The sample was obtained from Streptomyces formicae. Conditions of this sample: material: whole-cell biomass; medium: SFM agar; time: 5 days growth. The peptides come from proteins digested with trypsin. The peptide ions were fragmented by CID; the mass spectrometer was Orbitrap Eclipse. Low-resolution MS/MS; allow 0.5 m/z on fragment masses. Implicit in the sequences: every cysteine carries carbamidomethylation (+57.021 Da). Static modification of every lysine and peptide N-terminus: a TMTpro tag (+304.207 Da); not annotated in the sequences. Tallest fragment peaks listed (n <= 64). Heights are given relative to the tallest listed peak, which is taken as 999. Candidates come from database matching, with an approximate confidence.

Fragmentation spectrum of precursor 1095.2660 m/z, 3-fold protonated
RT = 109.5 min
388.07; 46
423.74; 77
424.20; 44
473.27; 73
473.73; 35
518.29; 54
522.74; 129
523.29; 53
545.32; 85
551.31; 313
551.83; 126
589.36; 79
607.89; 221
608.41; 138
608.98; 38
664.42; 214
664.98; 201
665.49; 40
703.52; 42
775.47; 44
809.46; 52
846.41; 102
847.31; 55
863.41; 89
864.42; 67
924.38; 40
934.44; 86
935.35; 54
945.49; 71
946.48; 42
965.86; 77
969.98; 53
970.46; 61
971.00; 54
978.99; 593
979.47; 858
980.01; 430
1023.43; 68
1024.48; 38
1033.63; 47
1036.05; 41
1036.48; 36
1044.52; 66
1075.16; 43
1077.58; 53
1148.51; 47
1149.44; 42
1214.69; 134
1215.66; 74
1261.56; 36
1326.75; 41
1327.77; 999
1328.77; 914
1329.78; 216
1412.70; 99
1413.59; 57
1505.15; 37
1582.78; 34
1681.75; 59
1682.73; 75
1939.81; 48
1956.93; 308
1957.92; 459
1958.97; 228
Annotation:
518.29: b3
522.74: b9++
545.32: y5
551.31: b10++
589.36: b4
607.89: b11++
664.42: b12++
703.52: y7
775.47: b6
846.41: b7
847.31: b7 13C
863.41: y8
934.44: y9
935.35: y9 13C
945.49: b8
969.98: y19-H2O++
979.47: y19++
1033.63: y10
1036.05: y20++
1044.52: b9
1148.51: y11
1149.44: y11 13C
1214.69: b11
1215.66: b11 13C
1261.56: y12
1327.77: b12
1328.77: b12 13C
1956.93: y19
1957.92: y19 13C
Potential peptides:
  AAAAADAVVGLLPPDTATLLDVACGTGLVTR [very strong]
Molecular formula: C137[13C]7H244N36[15N]2O46S | Monoisotopic mass: 3282.7818 Da | Precursor mass error: -1.7 ppm | Explained intensity: 63% | Protein match: Methyltransferase type 11 (KY5_6884, A0A291QK01) | Taxon: Streptomyces formicae | Neutral mass: 3282.776 Da | Residues the ladder does not order: A1-A3, A5-D6, P13-L19, G25-T26, G27-R31